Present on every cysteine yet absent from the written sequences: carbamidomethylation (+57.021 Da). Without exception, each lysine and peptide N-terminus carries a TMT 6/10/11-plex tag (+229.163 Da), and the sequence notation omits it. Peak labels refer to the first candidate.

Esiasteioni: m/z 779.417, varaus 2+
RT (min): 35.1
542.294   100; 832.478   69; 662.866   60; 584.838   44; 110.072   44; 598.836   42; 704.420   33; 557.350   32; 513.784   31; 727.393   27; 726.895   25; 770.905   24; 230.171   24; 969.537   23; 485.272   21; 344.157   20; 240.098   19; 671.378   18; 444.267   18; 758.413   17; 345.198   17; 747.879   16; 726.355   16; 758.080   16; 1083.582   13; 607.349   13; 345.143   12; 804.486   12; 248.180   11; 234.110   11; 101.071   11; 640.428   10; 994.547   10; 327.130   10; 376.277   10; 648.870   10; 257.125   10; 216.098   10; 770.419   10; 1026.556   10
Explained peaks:
542.294: b8^2+
832.478: b5
662.866: b10^2+
110.072: immonium H
598.836: b9^2+
704.420: b4
557.350: b3
513.784: b7^2+
727.393: b11^2+ iso1
726.895: b11^2+
770.905: p-17^2+
230.171: intact tag
969.537: b6
485.272: b6^2+
344.157: y3-18
444.267: b2
345.198: b1
726.355: y7
1083.582: b8
345.143: y3-17
804.486: a5
234.110: y2
101.071: immonium Q
257.125: QQ internal
216.098: y2-18
1026.556: b7
Best match: DVLFQHGGIQQS (0.99)
Explained intensity: 77%
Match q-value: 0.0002
Precursor neutral mass: 1556.819 Da
Order taken from the database: none

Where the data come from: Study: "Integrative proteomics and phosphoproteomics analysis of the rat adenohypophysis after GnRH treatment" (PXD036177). Taxonomy: Rattus norvegicus. Experimental condition: material: adenohypophysis; multiplexed conditions: negative control and GnRH (gonadorelin) treated. The digestion used trypsin. Tandem mass spectra were obtained on Q Exactive HF by means of HCD fragmentation.